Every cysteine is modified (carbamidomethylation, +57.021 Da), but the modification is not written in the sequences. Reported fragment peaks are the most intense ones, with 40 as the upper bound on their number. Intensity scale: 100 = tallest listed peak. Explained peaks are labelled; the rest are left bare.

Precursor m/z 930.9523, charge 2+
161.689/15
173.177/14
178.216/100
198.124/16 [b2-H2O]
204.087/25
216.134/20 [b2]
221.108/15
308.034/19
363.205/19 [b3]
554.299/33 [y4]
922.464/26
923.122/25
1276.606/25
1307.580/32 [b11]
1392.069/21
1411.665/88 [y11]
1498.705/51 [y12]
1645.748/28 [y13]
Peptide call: SKFSPENTRMEPFYK
Posterior probability: 0.90
PTMs: none | Chemical formula: C84H125N21O25S | Precursor mass error: +1.3 ppm | Bonds covered: 4 of 14 | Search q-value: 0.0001 | Precursor neutral mass: 1859.890 Da | Stretches of unproven order: S1-K2, P5-E11, P12-K15

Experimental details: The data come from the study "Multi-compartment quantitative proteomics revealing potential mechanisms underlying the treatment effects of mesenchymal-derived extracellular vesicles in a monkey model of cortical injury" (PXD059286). The sample was taken from Macaca mulatta. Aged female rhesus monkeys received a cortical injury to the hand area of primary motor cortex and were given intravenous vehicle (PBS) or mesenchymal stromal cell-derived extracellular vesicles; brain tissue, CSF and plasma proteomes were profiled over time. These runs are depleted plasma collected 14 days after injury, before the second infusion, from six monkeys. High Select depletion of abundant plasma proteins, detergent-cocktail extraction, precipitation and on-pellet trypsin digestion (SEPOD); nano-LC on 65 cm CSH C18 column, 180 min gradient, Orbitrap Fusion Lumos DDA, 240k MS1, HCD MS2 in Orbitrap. Proteolysis: trypsin. Fragmentation was carried out by HCD, with Orbitrap Fusion Lumos as the instrument.